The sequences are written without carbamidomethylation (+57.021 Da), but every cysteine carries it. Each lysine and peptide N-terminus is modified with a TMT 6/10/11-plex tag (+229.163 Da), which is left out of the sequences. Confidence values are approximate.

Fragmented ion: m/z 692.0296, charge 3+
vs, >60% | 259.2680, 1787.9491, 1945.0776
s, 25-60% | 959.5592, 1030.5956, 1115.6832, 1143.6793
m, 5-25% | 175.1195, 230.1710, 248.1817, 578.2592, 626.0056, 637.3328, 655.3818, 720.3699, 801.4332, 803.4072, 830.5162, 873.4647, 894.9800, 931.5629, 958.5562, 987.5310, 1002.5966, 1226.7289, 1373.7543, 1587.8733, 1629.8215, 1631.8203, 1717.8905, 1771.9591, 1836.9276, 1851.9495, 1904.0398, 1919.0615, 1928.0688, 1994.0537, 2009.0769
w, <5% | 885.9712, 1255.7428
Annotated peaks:
mz,ion
175.1195,y1+
230.1710,whole tag
637.3328,y5+
720.3699,y6-CH4SO+
830.5162,b4+
931.5629,a5+
959.5592,b5+
1002.5966,a6+
1030.5956,b6+
1115.6832,a7+
1143.6793,b7+
1373.7543,b9-CH4SO+
Possible sequences:
1. EKGGEAIM[Oxidation]M[Oxidation]LSFDR, strong
Formula: C83[13C]8H150N20[15N]2O28S2
Theoretical neutral mass: 2073.0640 Da
Precursor mass error: +1.4 ppm
Explained intensity: 34%
Taxon: Bacillus subtilis
Neutral mass: 2073.067 Da
Order not fixed by the main ion series: E1-G4, L10-D13

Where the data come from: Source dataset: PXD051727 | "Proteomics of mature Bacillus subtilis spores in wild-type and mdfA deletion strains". Sample species: Bacillus subtilis PY79. Experimental condition: strain: PY79; material: mature spores; extract: high pH reversed-phase peptide fraction; fraction: 4. Cleaved with trypsin. Run on Orbitrap Fusion.